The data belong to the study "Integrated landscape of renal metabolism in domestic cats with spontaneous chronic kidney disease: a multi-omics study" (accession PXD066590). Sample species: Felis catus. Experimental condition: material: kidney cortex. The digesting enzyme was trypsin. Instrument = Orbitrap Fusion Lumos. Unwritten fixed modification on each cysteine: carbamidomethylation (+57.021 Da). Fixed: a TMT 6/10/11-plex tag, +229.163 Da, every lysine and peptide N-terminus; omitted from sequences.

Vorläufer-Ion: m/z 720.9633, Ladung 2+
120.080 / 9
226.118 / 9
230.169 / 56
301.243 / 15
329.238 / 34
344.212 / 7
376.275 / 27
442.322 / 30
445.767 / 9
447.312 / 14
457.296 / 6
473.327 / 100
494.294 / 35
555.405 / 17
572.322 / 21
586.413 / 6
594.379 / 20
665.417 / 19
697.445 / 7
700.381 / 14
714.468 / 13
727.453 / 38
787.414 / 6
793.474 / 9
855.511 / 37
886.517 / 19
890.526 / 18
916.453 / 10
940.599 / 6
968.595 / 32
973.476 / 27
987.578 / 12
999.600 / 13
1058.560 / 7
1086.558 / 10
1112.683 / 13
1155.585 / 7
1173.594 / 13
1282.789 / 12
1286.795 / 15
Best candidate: VLLGDQIPK
Estimated probability: 99%
Calculated mass: 1439.9117 Da
Explained intensity: 60%
Backbone bonds with an ion: 7 of 8
Protein: Proteasome subunit beta (PSMB6, A0ABI7ZXE7)
Protein's organism: Felis catus
Measured neutral mass: 1439.912 Da
Order taken from the database: G4-D5
Peak identities: 230.169: cleaved tag, 301.243: a1, 329.238: b1, 376.275: y1, 442.322: b2, 473.327: y2, 555.405: b3, 586.413: y3, 697.445: y4-NH3, 714.468: y4, 727.453: b5, 855.511: b6, 886.517: y6, 940.599: a7, 968.595: b7, 999.600: y7, 1112.683: y8